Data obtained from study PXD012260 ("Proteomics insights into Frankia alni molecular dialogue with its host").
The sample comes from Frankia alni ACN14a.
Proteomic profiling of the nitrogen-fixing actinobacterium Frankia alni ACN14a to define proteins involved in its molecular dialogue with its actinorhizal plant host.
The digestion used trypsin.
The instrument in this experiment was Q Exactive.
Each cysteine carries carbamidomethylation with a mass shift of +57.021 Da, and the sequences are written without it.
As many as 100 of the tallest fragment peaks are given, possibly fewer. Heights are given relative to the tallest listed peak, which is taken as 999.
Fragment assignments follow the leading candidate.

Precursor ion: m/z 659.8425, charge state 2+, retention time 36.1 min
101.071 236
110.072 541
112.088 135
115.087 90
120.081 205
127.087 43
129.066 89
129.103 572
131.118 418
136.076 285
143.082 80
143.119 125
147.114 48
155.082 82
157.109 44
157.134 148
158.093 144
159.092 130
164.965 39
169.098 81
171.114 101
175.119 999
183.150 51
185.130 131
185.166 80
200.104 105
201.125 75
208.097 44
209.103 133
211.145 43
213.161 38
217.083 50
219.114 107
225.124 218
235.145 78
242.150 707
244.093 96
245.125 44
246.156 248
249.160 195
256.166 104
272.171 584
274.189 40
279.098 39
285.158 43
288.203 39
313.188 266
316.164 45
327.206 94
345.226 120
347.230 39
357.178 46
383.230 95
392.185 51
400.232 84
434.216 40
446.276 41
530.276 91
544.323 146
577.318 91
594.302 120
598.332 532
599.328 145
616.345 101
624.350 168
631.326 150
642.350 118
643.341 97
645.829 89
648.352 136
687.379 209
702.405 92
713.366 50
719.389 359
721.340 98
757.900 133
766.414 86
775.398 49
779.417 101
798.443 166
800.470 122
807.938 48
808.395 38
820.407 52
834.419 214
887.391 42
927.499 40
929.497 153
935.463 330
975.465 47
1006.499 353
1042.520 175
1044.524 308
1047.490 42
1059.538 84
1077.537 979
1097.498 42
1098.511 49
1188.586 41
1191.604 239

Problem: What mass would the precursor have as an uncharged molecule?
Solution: Evaluating 2 × (m/z − 1.00728) gives 1317.670 Da.

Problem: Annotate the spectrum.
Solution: 101.071: imm(Q); 112.088: imm(R-NH3); 157.109: y1-H2O; 158.093: y1-NH3; 175.119: y1; 225.124: b2-NH3; 242.150: b2; 288.203: y2; 313.188: b3; 316.164: y6-NH3++; 345.226: y3; 446.276: y4; 530.276: y11-H2O++; 577.318: y5; 594.302: y12-H2O++; 631.326: y6-NH3; 648.352: y6; 719.389: y7; 834.419: y8; 935.463: y9; 1006.499: y10; 1059.538: y11-H2O; 1077.537: y11; 1188.586: y12-NH3

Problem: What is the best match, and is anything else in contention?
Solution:
1. LQAATDAAMTGLR: 99%

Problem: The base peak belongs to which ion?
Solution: At m/z 175.119: y1, corresponding to the last residue (R), charge 1+.

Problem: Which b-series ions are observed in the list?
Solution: b2 and b3.